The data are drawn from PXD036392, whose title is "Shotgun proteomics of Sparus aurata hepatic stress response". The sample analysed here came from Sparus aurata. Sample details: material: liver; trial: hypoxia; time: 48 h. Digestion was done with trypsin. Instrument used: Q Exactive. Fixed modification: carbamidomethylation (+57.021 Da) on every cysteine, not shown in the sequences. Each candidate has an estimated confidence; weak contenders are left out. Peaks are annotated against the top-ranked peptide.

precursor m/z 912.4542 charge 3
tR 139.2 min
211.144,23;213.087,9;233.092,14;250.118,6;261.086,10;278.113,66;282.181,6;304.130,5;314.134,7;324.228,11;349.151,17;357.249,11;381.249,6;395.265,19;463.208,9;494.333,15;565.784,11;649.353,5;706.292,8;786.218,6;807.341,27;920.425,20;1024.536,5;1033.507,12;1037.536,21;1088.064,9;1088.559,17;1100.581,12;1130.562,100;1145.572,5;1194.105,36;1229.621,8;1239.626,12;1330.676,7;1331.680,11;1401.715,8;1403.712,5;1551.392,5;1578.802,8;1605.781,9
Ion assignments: no assignments
Candidates: unknown